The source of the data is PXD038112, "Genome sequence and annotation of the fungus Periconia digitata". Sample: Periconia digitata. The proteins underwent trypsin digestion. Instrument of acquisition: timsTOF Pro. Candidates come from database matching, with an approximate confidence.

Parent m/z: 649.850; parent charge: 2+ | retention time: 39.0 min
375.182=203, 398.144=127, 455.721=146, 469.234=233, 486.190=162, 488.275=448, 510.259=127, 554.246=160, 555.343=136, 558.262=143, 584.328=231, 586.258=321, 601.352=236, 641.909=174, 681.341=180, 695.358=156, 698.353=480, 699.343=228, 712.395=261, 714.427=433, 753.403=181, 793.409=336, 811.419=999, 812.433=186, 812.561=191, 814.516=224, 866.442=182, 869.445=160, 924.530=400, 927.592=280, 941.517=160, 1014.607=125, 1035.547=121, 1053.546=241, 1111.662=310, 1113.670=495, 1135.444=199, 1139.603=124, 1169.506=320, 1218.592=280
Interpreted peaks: 375.182 = y3 | 486.190 = b5 | 488.275 = y4 | 584.328 = y5-NH3 | 601.352 = y5 | 698.353 = b7 | 714.427 = y6 | 793.409 = b8-H2O | 811.419 = b8 | 924.530 = b9 | 1035.547 = b10-H2O | 1053.546 = b10
What it could be:
  ADNGQVILLENL, firm
Mods: none | Elemental formula: C56H95N15O20 | Explained intensity: 42% | Bond coverage: 6 of 11 | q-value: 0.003 | Protein: Phosphoglycerate kinase (PDIGIT_LOCUS637, A0A9W4U2F6) | Protein's organism: Periconia digitata | Neutral mass: 1297.685 Da | Peptide ends: one end was not made by the enzyme